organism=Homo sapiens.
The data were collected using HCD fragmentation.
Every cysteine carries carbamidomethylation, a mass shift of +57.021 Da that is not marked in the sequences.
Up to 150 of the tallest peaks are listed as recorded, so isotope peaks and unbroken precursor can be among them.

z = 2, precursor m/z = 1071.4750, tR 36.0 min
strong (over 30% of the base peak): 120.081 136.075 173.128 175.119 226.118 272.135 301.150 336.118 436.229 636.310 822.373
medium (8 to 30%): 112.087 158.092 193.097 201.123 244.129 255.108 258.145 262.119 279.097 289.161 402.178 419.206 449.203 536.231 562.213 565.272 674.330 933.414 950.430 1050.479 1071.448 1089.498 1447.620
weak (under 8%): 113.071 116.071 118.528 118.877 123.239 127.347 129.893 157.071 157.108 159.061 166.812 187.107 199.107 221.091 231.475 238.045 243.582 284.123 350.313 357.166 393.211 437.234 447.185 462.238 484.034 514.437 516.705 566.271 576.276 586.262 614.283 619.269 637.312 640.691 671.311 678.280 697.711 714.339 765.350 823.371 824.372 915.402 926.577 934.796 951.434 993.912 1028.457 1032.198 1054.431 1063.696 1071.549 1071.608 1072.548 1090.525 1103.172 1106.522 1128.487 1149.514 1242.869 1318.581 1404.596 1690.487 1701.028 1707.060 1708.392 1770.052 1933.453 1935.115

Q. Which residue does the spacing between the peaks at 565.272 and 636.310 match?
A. Difference 71.038, in line with alanine (A) (residue mass 71.037).

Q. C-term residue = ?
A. Arginine, i.e. R.

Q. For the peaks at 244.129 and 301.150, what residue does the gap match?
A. Difference 57.021, in line with glycine (G) (residue mass 57.021).

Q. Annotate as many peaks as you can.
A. 175.119 y1 +R, 289.161 y2 +N, 436.229 y3 +F, 565.272 y4 +E, 636.310 y5 +A, 765.350 y6 +E, 822.373 y7 +G, 950.430 y8 +Q, 1106.522 y9 +R, 244.129 b2 +(carb)-SL, 301.150 b3 +G, 157.108 y1-H2O, 158.092 y1-NH3, 272.135 y2-NH3, 419.206 y3-NH3, 1089.498 y9-NH3, 1318.581 y11-NH3, 1447.620 y12-NH3, 226.118 b2-H2O, 193.097 internal-GY-CO, 221.091 internal-GY, 262.119 internal-FN, 279.097 internal-YD, 336.118 internal-GYD, 449.203 internal-LGYD, 112.087 immonium R-NH3, 120.081 immonium F, 136.075 immonium Y, 437.234 y3 isotope, 637.312 y5 isotope, 823.371 y7 isotope, 824.372 y7 2nd isotope, 951.434 y8 isotope

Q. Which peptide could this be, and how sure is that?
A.
- (carb)-SLGYDVENDRQGEAEFNR: 0.99